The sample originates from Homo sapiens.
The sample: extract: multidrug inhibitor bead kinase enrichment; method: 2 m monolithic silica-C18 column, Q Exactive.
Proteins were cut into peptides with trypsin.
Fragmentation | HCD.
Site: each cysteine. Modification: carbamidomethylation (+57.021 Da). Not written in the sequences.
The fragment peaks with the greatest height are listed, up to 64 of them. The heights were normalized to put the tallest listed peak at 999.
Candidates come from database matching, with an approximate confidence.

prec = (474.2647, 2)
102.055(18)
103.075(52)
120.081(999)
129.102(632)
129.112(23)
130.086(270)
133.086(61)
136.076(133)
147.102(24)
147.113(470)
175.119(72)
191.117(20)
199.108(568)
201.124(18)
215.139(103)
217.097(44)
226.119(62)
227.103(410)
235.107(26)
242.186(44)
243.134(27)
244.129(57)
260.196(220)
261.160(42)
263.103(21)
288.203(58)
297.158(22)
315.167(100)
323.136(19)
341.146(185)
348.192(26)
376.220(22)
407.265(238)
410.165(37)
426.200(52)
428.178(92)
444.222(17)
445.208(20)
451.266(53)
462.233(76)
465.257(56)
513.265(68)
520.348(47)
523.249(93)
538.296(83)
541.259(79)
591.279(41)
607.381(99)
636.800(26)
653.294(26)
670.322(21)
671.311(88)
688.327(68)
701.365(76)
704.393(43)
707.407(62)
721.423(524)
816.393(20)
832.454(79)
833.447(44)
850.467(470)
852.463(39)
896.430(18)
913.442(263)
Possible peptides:
* PENSIFLK, confident, 99%
Modifications: none
Formula: C44H70N10O13
Calculated monoisotopic mass: 946.5124 Da
Intensity explained: 79%
From protein: Insulin-like growth factor 1 receptor (IGF1R, P08069)
Taxon: Homo sapiens
Measured neutral mass: 946.515 Da
Fragment matches:
120.081,imm F
129.102,y1-H2O
199.108,a2
721.423,y6
850.467,y7
147.113,y1
227.103,b2
130.086,y1-NH3
407.265,y3
260.196,y2
341.146,b3
315.167,int(NSI)
607.381,y5
523.249,b5-H2O
428.178,b4
832.454,y7-H2O
541.259,b5
462.233,int(NSIF)
688.327,b6
513.265,a5
465.257,prec-H2O^2
520.348,y4
833.447,y7-NH3
242.186,y2-H2O
704.393,y6-NH3
261.160,int(IF)
410.165,b4-H2O
348.192,int(SIF)
297.158,int(NSI-H2O)
670.322,b6-H2O
323.136,b3-H2O
102.055,imm E
201.124,int(SI)